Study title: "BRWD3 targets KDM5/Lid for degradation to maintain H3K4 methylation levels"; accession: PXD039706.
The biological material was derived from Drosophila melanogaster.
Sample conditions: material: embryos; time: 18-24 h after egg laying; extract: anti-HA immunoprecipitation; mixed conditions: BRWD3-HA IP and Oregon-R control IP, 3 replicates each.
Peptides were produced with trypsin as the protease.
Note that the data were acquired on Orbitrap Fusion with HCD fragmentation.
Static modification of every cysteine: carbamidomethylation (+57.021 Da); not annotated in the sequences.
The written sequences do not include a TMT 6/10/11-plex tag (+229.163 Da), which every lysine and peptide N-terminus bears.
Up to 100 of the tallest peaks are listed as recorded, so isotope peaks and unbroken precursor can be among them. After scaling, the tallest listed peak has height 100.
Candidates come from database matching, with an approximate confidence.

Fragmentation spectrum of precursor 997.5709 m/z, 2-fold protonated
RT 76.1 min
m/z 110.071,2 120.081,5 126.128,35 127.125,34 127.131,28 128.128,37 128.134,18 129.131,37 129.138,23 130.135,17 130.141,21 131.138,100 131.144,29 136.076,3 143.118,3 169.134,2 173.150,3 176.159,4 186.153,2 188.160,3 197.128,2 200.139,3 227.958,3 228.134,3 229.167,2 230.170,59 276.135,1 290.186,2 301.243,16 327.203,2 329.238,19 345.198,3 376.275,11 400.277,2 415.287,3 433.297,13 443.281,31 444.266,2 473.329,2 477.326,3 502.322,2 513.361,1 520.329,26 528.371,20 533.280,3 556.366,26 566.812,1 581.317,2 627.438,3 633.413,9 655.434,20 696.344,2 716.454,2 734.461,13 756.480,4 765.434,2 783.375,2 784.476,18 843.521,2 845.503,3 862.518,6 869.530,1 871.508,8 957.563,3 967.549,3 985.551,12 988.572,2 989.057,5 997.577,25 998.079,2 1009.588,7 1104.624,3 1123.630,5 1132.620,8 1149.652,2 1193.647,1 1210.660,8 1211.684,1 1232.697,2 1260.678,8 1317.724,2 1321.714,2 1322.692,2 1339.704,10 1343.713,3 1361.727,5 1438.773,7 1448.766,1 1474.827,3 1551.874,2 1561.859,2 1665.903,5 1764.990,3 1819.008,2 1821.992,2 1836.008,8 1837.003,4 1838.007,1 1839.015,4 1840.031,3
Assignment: VNIVESNFQTISGK
Estimated confidence: 0.99
Modified residues: only the fixed ones; Elemental formula: C83[13C]8H150N20[15N]2O27; Theoretical neutral mass: 1993.1250 Da; Precursor error: +1.1 ppm; Explained intensity: 85%; Cleavages seen: 13 of 13; Observed mass: 1993.127 Da; Residues whose order the peaks leave open: none
Fragment assignments: imm(F) = 120.081; tag reporter = 126.128; tag reporter = 127.125; tag reporter = 127.131; tag reporter = 128.128; tag reporter = 128.134; tag reporter = 129.131; tag reporter = 129.138; tag reporter = 130.135; tag reporter = 130.141; tag reporter = 131.138; tag reporter = 131.144; NI-CO internal = 200.139; NI internal = 228.134; whole tag = 230.170; FQ internal = 276.135; a1 = 301.243; NIV internal = 327.203; b1 = 329.238; y1 = 376.275; a2 = 415.287; y2 = 433.297; b2 = 443.281; y3-H2O = 502.322; y3 = 520.329; a3 = 528.371; b3 = 556.366; a4 = 627.438; y4 = 633.413; b4 = 655.434; y5-H2O = 716.454; y5 = 734.461; a5 = 756.480; b5 = 784.476; y6 = 862.518; b6 = 871.508; b7-H2O = 967.549; b7 = 985.551; precursor-H2O++ = 988.572; precursor-NH3++ = 989.057; y7 = 1009.588; a8 = 1104.624; y8 = 1123.630; b8 = 1132.620; y9 = 1210.660; b9 = 1260.678; y10 = 1339.704; b10-H2O = 1343.713; b10 = 1361.727; y11 = 1438.773; y13 = 1665.903